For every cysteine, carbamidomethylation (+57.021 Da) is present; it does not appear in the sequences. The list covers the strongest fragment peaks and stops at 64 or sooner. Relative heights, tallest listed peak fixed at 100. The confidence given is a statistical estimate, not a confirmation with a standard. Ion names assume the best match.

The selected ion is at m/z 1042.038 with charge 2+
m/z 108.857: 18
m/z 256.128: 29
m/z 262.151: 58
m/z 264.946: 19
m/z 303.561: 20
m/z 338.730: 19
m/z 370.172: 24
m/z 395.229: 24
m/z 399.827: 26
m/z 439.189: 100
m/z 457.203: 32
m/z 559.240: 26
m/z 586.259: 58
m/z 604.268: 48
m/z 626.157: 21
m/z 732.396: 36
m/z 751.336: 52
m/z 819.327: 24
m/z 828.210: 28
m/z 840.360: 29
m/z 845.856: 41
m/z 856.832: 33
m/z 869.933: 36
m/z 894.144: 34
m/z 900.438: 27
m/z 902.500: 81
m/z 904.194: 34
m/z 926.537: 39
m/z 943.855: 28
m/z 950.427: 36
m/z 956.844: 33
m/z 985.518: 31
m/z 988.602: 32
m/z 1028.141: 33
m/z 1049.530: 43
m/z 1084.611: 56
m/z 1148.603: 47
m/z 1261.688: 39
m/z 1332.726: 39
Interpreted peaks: 256.128: b2, 262.151: y2, 370.172: b3, 439.189: b4-H2O, 457.203: b4, 586.259: b5-H2O, 604.268: b5, 732.396: y7, 751.336: b6, 902.500: y9, 1049.530: y10, 1084.611: y11-CH4SO, 1148.603: y11, 1261.688: y12, 1332.726: y13
Putative IDs:
1) [+27.9949]-NLNSFFAIVM[+15.9949]GLSNVAVSR	0.90
Molecular formula: C92H147N25O28S
Monoisotopic mass: 2082.0568 Da
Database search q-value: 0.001

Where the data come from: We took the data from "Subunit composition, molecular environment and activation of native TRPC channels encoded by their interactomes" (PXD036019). The study covers Mus musculus and Rattus norvegicus. Recorded for this sample: material: brain plasma membrane-enriched fraction; genotype: TRPC1 knockout; treatment: affinity purification with anti-TRPC1 antibodies (1A+1B); extract: solubilised in ComplexioLyte CL-91. Proteolytic enzyme: trypsin.